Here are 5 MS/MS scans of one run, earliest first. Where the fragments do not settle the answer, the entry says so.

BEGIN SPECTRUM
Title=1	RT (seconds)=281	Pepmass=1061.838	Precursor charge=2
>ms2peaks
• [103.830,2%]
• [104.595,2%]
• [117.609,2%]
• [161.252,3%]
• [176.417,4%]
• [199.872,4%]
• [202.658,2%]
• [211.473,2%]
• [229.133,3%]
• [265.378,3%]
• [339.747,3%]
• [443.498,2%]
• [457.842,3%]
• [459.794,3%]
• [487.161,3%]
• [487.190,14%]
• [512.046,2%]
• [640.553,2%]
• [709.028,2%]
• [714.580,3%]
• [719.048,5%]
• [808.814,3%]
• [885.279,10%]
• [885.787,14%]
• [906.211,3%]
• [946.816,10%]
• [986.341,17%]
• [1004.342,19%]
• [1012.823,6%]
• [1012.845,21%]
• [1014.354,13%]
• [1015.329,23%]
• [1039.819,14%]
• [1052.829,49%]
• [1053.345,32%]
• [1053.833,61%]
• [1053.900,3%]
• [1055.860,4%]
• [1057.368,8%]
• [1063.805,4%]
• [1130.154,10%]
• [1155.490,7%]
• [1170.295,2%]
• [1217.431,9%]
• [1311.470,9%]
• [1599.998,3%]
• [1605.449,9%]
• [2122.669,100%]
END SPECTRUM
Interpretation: unknown

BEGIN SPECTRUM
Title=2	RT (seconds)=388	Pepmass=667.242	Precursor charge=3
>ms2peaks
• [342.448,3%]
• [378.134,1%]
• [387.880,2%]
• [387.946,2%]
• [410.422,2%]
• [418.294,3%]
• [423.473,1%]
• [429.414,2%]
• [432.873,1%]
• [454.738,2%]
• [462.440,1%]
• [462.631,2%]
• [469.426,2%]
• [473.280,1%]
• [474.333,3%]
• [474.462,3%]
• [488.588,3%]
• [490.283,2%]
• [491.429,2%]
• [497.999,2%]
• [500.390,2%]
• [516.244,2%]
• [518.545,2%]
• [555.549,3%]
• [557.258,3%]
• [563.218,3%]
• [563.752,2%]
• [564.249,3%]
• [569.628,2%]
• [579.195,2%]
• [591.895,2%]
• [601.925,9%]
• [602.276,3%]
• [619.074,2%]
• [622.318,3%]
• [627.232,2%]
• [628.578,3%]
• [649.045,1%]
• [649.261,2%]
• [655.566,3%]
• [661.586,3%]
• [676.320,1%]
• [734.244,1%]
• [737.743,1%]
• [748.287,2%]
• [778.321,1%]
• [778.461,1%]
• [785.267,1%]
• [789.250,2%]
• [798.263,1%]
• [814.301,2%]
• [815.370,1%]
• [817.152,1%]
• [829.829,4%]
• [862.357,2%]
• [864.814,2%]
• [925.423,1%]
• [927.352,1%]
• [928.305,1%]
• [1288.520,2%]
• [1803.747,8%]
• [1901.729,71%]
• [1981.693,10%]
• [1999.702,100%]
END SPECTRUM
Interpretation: unassigned

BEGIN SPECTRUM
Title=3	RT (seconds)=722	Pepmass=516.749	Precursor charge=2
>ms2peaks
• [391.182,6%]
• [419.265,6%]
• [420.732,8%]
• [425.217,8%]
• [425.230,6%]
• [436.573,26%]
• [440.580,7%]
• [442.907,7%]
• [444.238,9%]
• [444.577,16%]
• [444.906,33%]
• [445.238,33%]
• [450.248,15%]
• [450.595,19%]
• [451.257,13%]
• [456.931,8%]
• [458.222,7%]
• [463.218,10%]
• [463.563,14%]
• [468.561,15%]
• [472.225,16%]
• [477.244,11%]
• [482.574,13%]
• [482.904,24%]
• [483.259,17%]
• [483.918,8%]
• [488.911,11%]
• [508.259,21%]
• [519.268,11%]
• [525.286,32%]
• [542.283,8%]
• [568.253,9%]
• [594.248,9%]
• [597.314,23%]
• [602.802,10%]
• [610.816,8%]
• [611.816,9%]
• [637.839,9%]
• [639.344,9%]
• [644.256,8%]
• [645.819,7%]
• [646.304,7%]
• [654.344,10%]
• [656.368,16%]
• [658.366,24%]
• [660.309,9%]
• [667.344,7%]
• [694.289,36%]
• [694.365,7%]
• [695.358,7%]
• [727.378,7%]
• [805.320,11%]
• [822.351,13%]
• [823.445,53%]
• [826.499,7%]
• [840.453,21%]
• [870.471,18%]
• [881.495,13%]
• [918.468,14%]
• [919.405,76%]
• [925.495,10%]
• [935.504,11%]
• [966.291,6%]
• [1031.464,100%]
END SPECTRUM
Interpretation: LPQTSDDEK
Match probability: 0.75
Ion assignments:
m/z 391.182: y3
m/z 694.289: y6
m/z 805.320: y7-NH3
m/z 822.351: y7
m/z 919.405: y8

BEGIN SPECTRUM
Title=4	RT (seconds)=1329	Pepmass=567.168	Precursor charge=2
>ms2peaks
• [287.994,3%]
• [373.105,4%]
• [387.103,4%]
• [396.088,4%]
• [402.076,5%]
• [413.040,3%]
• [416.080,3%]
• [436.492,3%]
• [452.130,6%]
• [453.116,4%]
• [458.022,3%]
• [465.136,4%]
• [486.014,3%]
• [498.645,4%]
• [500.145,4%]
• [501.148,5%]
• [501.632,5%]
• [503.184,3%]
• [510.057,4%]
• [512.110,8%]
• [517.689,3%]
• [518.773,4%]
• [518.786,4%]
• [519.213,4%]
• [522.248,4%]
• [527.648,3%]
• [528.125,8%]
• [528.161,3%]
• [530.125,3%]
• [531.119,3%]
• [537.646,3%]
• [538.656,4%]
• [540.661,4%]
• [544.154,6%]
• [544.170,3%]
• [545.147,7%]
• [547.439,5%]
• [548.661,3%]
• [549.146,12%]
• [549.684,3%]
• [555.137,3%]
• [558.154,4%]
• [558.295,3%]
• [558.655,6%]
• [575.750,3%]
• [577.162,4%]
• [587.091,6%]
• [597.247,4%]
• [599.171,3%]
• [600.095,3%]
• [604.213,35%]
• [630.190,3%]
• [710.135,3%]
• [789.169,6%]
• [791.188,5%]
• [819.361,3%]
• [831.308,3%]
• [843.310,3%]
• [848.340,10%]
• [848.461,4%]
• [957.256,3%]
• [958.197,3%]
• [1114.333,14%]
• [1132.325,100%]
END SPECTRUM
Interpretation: not identified

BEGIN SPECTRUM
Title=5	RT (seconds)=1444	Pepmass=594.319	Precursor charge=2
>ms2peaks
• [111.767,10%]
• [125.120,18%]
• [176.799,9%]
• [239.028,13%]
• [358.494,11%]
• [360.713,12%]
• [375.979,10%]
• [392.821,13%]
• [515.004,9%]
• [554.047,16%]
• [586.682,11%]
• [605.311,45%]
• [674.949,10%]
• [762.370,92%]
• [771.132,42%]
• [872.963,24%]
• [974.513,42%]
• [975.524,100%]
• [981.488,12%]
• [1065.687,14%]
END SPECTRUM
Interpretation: NVLVSEDNVAK
Match probability: 0.60
Ion assignments:
m/z 762.370: y7
m/z 974.513: y9

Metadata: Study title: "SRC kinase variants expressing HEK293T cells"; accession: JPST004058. The sample analysed here came from Homo sapiens. HEK293T cells expressing GFP-fused SRC kinase domain variants were compared with GFP-only control cells. Phosphopeptides were enriched and analysed by phosphoproteomics to study the effects of the variants. The sample: strain: HEK293T; material: cell lysate; extract: TiO2 phosphopeptide enrichment. Proteins were proteolysed with trypsin.